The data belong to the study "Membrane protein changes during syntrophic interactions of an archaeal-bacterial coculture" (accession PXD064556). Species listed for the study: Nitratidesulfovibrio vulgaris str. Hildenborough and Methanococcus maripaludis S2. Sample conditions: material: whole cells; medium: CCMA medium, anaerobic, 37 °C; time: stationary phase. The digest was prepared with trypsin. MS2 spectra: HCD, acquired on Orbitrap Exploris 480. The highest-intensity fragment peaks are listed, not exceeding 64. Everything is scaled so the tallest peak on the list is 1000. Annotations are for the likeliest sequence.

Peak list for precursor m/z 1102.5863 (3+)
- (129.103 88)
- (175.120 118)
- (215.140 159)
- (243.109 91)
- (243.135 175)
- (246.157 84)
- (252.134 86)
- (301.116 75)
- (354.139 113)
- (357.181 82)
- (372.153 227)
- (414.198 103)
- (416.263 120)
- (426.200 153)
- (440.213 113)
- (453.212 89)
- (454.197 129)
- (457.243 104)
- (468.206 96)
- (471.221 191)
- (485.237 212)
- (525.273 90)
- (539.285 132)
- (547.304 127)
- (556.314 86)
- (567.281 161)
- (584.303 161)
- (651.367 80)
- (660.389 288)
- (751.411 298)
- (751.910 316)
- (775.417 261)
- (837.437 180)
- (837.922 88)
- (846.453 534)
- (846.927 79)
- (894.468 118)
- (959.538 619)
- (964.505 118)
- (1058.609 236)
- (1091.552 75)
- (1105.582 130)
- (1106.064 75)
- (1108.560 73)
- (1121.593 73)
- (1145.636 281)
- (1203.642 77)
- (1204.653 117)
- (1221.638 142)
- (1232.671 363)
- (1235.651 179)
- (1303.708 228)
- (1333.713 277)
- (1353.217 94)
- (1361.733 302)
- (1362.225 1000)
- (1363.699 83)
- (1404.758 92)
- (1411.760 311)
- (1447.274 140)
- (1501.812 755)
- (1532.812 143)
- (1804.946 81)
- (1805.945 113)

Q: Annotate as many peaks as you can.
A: 175.120 [y_1], 246.157 [y_2], 416.263 [y_4], 547.304 [y_5], 660.389 [y_6], 775.417 [y_7], 846.453 [y_8], 959.538 [y_9], 1058.609 [y_10], 1145.636 [y_11], 1232.671 [y_12], 1303.708 [y_13], 1404.758 [y_14], 1501.812 [y_15], 751.411 [y_15++], 1361.733 [y_28++], 243.135 [b_2], 414.198 [b_4], 485.237 [b_5], 584.303 [b_6], 1804.946 [b_19], 1353.217 [y_28-NH3++], 468.206 [b_5-NH3], 567.281 [b_6-NH3], 837.922 [b_18-NH3++], 894.468 [b_19-NH3++], 1221.638 [b_26-H2O++], 215.140 [a_2], 457.243 [a_5], 556.314 [a_6], 243.109 [int GNA], 301.116 [int EGN], 357.181 [int PTAS], 372.153 [int EGNA], 651.367 [int PVFLHG], 751.910 [y_15++ isotope], 1805.945 [b_19 isotope]

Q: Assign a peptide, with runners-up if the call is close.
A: IEGNAVGPVFLHGQGAGSLPTASSVLADLMAVAR
Reliability: 99%
Close rivals: none

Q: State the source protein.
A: Homoserine dehydrogenase (hom, Q72DN9, Nitratidesulfovibrio vulgaris), residues 285 to 318.

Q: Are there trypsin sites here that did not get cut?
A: There are none.